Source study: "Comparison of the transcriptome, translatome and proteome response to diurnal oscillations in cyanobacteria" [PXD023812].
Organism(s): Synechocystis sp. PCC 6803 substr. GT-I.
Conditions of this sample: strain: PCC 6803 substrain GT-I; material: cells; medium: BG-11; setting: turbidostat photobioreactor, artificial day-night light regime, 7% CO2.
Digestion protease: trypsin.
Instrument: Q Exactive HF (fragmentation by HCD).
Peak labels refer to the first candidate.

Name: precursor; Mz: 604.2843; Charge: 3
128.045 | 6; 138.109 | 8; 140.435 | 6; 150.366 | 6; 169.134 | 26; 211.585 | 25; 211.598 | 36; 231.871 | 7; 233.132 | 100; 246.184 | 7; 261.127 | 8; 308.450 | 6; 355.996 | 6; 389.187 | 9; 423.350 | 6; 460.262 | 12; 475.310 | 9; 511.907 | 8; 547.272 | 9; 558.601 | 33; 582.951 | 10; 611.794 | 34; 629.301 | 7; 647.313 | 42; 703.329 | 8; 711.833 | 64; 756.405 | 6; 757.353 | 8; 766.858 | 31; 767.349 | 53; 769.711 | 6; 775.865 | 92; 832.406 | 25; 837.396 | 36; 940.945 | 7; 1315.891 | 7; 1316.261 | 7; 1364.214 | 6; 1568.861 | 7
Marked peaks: y3 (460.262), y9++ (547.272), y10++ (611.794), y11++ (647.313), y12++ (711.833), y13++ (775.865), y14++ (832.406), b2 (261.127), b3 (389.187), y6-NH3 (757.353), y13-H2O++ (766.858), y13-NH3++ (767.349), a2 (233.132), parent-CH4SO+++ (582.951)
Hits:
  M[+15.9949]IQEAETFAAQDRER 0.99
Molecular formula: C74H119N23O28S | Calculated monoisotopic mass: 1809.8316 Da | Error: -0.3 ppm | From protein: Chaperone protein dnaK3 (dnaK3, P73098) | Organism: Synechocystis sp. | Residues whose order the peaks leave open: T7-D12, R13-R15